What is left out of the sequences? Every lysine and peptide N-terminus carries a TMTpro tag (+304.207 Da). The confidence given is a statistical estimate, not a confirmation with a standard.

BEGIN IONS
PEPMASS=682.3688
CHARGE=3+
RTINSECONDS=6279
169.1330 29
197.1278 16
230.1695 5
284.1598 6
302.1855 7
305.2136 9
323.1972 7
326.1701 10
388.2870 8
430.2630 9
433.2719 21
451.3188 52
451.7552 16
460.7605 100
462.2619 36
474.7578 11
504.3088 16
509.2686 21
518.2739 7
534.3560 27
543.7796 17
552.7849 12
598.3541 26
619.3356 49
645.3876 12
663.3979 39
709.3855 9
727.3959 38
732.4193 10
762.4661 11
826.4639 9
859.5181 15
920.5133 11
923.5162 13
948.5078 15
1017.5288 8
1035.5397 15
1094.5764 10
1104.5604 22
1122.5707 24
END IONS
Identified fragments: 451.3188 = y1+ +K, 598.3541 = y2+ +M(ox), 727.3959 = y3+ +E, 826.4639 = y4+ +V, 923.5162 = y5+ +P, 462.2619 = y5++, 433.2719 = b1+ +Q, 504.3088 = b2+ +A, 619.3356 = b3+ +D, 732.4193 = b4+ +L, 948.5078 = b6+ +S(-h2o)F, 1035.5397 = b7+ +S, 1122.5707 = b8+ +S, 534.3560 = y2-CH4SO+, 663.3979 = y3-CH4SO+, 709.3855 = y3-H2O+, 762.4661 = y4-CH4SO+, 859.5181 = y5-CH4SO+, 430.2630 = y5-CH4SO++, 1017.5288 = b7-H2O+, 1104.5604 = b8-H2O+, 920.5133 = a6+, 1094.5764 = a8+, 169.1330 = int PV-CO, 197.1278 = int PV, 284.1598 = int SPV, 326.1701 = int PVE, 305.2136 = intact tag
Best candidate: QADLS(-h2o)FSSPVEM(ox)K
Probability correct: 80%
Other possibilities: QADLSFS(-h2o)SPVEM(ox)K (confidence 5%)
Measured neutral mass: 2044.085 Da

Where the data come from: Phosphoproteomics runs (pSer/pThr/pTyr) of TMT-labelled multiplexed samples, acquired in several TMT batches, each fractionated before LC-MS. Recorded for this sample: fraction: 1. Proteins were digested with trypsin. The technique used to fragment the peptides was HCD.